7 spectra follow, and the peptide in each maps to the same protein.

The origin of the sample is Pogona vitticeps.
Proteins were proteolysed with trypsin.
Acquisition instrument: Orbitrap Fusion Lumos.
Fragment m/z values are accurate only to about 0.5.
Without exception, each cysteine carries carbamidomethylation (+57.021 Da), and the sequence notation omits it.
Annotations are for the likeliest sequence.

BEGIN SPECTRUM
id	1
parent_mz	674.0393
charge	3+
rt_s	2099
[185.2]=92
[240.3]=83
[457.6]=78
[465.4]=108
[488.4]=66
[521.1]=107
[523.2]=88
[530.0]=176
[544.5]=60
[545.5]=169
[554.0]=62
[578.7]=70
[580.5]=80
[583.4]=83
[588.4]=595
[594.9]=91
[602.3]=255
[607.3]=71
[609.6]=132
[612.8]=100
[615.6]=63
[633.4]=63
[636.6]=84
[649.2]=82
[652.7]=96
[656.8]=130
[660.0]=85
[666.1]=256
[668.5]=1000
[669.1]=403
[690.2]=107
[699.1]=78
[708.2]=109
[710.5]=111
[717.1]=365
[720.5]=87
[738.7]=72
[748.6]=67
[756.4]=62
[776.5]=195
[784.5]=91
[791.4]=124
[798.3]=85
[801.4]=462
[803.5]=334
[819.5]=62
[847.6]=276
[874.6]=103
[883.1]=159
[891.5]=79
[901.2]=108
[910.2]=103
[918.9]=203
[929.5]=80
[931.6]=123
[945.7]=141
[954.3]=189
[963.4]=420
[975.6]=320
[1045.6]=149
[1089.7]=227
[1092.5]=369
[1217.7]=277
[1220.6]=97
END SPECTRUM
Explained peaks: 588.4 is y6; 803.5 is y8 +KS; 931.6 is y9 +Q; 1045.6 is y10 +N; 523.2 is y10(2+); 883.1 is y17(2+); 918.9 is y18(2+) +A; 612.8 is y18(3+); 954.3 is y19(2+) +A; 636.6 is y19(3+); 185.2 is b2 +IA; 580.5 is b6; 776.5 is b8 +PV; 847.6 is b9 +A; 975.6 is b10 +Q; 488.4 is b10(2+); 1089.7 is b11 +N; 545.5 is b11(2+); 1217.7 is b12 +Q; 609.6 is b12(2+); 717.1 is b14(2+) +KS; 801.4 is b16(2+) +PA; 748.6 is a8; 819.5 is a9
Sequences that fit:
- IAAPRAPVAQNQKSPASASR | near certain

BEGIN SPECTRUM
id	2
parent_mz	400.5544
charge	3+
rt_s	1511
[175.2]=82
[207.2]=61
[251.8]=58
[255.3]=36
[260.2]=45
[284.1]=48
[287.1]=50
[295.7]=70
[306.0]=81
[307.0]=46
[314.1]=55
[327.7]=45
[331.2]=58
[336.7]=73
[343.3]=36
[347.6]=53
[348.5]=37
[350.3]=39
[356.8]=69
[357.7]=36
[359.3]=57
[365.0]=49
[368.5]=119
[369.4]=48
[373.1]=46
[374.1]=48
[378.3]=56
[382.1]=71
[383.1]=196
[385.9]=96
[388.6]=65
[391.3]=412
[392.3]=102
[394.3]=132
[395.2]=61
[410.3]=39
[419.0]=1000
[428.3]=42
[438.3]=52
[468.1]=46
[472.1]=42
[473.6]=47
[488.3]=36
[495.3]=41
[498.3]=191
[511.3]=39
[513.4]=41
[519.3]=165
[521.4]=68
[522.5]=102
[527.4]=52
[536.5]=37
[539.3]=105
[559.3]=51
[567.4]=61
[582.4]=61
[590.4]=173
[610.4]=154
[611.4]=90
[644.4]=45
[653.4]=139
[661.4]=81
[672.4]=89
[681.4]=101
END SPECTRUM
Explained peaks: 175.2 is y1 +R; 391.3 is y3 +SE; 519.3 is y4 +K; 590.4 is y5 +A; 295.7 is y5(2+); 661.4 is y6 +A; 331.2 is y6(2+); 522.5 is y10(2+); 438.3 is b4; 539.3 is b5 +T; 610.4 is b6 +A; 306.0 is b6(2+); 681.4 is b7 +A; 392.3 is y3+i
Sequences that fit:
- RPPSTAAKSER | near certain

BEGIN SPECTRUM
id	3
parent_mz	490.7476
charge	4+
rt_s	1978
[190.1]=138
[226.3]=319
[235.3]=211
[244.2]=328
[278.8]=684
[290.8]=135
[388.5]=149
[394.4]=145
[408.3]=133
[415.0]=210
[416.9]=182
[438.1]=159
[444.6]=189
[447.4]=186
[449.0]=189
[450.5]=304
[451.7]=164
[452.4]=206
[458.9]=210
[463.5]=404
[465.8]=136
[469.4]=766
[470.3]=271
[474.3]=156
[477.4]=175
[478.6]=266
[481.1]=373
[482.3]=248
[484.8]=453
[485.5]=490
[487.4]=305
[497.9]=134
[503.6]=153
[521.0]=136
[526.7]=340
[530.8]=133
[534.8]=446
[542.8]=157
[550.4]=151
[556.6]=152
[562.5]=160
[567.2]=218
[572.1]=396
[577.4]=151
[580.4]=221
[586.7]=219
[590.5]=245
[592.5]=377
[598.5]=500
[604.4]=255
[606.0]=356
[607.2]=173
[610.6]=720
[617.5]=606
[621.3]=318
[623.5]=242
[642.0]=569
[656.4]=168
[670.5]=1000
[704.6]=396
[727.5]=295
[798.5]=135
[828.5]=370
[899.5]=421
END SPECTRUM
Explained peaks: 244.2 is y2 +PK; 469.4 is y4 +PK; 235.3 is y4(2+); 598.5 is y5 +E; 727.5 is y6 +E; 828.5 is y7 +T; 415.0 is y7(2+); 899.5 is y8 +A; 450.5 is y8(2+); 610.6 is y16(3+); 617.5 is b11(2+); 580.4 is y5-H2O; 465.8 is b8-H2O(2+); 470.3 is y4+i
Sequences that fit:
- MDSKDKNEIATEEPKPK | near certain

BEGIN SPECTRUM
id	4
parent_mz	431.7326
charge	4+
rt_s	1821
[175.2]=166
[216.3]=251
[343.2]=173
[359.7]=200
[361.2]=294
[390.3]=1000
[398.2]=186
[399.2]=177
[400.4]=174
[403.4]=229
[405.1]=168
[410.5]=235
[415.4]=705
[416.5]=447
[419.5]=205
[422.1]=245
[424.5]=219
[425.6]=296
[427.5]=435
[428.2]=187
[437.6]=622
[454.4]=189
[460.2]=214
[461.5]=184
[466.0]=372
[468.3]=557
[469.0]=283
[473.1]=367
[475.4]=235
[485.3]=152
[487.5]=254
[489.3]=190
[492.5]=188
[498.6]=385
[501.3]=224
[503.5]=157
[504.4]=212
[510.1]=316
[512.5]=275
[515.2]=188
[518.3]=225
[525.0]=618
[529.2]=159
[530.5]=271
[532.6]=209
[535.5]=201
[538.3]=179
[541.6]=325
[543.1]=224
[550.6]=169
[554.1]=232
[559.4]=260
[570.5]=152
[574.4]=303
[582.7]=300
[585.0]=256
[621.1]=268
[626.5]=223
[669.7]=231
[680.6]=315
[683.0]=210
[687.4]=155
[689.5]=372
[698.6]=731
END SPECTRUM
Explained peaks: 415.4 is y5; 680.6 is y7 +HQ; 405.1 is y8(2+) +K; 461.5 is y9(2+) +L; 626.5 is y12(2+) +TDN; 698.6 is y14(2+) +GS; 216.3 is b2 +SK; 574.4 is b6; 689.5 is b7 +D; 437.6 is b12(3+); 427.5 is prec-H2O(4+)
Sequences that fit:
- SKIGSTDNLKHQPGGGK | near certain

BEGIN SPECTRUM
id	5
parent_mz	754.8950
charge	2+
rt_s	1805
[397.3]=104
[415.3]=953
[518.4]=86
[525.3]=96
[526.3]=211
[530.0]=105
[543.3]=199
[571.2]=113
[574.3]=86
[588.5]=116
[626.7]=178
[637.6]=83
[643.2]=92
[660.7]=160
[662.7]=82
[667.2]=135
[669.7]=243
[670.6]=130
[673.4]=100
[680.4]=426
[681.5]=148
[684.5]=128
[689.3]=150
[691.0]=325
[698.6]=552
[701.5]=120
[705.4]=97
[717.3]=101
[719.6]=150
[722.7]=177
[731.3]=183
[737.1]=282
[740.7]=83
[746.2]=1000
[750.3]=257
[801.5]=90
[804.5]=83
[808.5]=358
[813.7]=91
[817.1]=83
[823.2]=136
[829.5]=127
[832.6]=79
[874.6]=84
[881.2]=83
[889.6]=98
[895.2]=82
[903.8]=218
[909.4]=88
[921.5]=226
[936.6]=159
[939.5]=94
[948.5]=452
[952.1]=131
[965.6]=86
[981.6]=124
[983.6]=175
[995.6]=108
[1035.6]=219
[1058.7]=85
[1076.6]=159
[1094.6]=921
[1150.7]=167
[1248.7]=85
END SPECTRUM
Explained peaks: 415.3 is y5; 543.3 is y6 +Q; 680.4 is y7 +H; 808.5 is y8 +K; 921.5 is y9 +L; 1035.6 is y10 +N; 518.4 is y10(2+); 1150.7 is y11 +D; 698.6 is y14(2+) +GST; 701.5 is b7; 829.5 is b8 +K; 1094.6 is b10 +HQ; 1248.7 is b12 +PG; 525.3 is y6-H2O; 526.3 is y6-NH3; 571.2 is b6-NH3; 948.5 is b9-H2O; 1076.6 is b10-H2O; 801.5 is a8; 746.2 is prec-H2O(2+); 681.5 is y7+i
Sequences that fit:
- IGSTDNLKHQPGGGK | near certain

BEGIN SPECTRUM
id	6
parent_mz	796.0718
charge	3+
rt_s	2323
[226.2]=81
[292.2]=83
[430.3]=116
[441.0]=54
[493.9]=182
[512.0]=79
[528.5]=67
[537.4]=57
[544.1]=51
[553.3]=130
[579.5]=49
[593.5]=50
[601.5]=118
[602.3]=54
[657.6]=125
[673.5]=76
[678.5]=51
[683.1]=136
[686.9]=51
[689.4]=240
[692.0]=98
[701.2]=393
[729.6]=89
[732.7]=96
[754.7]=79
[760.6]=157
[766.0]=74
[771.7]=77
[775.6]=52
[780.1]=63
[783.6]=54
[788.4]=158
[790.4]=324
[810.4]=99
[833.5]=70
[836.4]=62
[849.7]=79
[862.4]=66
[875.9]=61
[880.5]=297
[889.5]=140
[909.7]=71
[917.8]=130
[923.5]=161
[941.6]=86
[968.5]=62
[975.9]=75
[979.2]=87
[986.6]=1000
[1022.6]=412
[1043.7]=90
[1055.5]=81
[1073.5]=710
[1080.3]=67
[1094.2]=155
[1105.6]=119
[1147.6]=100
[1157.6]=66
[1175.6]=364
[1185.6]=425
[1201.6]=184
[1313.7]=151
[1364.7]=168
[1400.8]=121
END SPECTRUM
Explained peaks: 430.3 is y4; 689.4 is y7 +SGD; 788.4 is y8 +V; 889.5 is y9 +T; 986.6 is y10 +P; 493.9 is y10(2+); 1073.5 is y11 +S; 537.4 is y11(2+); 1201.6 is y12 +K; 601.5 is y12(2+); 1364.7 is y13 +Y; 683.1 is y13(2+); 732.7 is y14(2+) +V; 917.8 is y18(2+); 1043.7 is y20(2+) +DH; 1094.2 is y21(2+) +T; 553.3 is b5; 810.4 is b8 +GAE; 923.5 is b9 +I; 1022.6 is b10 +V; 512.0 is b10(2+); 1185.6 is b11 +Y; 593.5 is b11(2+); 1313.7 is b12 +K; 657.6 is b12(2+); 1400.8 is b13 +S; 701.2 is b13(2+); 849.7 is b16(2+) +PTV; 979.2 is b19(2+) +SGD; 968.5 is y10-H2O; 1055.5 is y11-H2O; 528.5 is y11-H2O(2+); 780.1 is y15-H2O(2+); 692.0 is b13-H2O(2+); 790.4 is prec-H2O(3+)
Sequences that fit:
- AKTDHGAEIVYKSPTVSGDASPR | near certain

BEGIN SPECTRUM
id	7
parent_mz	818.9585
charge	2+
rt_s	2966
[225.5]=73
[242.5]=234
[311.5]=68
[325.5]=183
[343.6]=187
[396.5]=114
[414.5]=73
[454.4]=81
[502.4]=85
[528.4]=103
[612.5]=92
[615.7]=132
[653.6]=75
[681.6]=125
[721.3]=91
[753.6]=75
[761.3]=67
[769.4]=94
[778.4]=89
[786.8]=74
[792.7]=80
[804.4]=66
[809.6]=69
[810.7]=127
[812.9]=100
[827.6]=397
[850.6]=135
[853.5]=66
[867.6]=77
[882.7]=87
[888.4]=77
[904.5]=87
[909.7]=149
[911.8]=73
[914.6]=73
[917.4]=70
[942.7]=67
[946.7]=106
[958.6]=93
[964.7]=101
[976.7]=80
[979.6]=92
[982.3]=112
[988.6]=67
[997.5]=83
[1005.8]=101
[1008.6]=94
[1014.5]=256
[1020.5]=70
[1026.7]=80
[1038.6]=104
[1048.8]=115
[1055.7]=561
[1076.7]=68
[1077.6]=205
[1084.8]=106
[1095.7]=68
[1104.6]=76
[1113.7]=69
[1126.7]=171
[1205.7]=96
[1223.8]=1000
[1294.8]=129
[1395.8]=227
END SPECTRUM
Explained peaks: 502.4 is y4; 615.7 is y5 +L; 827.6 is y7 +PD; 958.6 is y8 +M; 1055.7 is y9 +P; 528.4 is y9(2+); 1126.7 is y10 +A; 1223.8 is y11 +P; 612.5 is y11(2+); 1294.8 is y12 +A; 1395.8 is y13 +T; 809.6 is y7-H2O; 1038.6 is y9-NH3; 1205.7 is y11-H2O; 753.6 is y14-H2O(2+)
Sequences that fit:
- LQTAPAPMPDLKNIK | near certain

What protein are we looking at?
Microtubule-associated protein (LOC110082048, A0ABM5GRP7).

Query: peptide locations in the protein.
MDSKDKNEIATEEPKPK (233-249), IAAPRAPVAQNQKSPASASR (325-344), RPPSTAAKSER (367-377), LQTAPAPMPDLKNIK (435-449), SKIGSTDNLKHQPGGGK (450-466), IGSTDNLKHQPGGGK (452-466), AKTDHGAEIVYKSPTVSGDASPR (576-598).

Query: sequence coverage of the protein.
They cover 16% of the protein, 103 of its 633 residues.